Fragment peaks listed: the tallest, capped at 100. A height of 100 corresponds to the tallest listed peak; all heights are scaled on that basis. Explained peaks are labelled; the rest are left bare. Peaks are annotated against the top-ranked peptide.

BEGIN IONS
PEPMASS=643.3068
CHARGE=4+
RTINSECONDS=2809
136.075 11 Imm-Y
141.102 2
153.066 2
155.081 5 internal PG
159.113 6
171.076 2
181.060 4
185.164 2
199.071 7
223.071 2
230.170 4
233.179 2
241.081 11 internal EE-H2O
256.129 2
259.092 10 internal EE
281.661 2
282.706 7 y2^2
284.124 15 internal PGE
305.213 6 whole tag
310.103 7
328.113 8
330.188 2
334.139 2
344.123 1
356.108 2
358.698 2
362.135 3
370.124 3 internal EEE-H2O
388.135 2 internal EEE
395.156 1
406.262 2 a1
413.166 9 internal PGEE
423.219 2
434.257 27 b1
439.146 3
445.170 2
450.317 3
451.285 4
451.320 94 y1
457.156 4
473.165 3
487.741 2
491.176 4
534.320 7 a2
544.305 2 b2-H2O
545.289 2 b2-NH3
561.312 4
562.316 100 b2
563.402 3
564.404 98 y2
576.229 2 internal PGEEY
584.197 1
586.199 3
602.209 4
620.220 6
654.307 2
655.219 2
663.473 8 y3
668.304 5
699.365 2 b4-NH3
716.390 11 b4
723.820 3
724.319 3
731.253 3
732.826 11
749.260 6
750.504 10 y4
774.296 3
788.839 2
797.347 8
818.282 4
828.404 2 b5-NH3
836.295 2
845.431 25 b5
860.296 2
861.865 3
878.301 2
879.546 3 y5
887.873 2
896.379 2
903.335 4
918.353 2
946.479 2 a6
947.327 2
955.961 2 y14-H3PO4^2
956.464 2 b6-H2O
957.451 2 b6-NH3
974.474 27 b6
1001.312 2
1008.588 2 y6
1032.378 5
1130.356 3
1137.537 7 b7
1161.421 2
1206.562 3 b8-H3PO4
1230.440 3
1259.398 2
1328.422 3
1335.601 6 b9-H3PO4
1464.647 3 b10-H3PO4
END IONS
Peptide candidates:
#1 [TMTpro]-EQPGEEYS[Phospho]EEEESVLK[TMTpro] (firm, 99%)
Chemical formula: C95[13C]14H171N20[15N]4O44P; Theoretical neutral mass: 2569.1970 Da; Precursor mass error: +0.4 ppm; Protein match: Serine/threonine-protein kinase Nek1 (NEK1, Q96PY6); Organism: Homo sapiens; Neutral mass: 2569.198 Da; Residues the ladder does not order: P3-G4, S8-E10

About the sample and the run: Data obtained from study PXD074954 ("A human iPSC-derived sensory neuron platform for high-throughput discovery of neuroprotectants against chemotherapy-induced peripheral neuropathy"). Sample from Homo sapiens. Experimental condition: run type: fraction series; extract: Fe-NTA phosphopeptide enrichment; fraction: 17. The peptides come from proteins digested with trypsin. The instrument was Orbitrap Ascend, and the fragmentation method was HCD.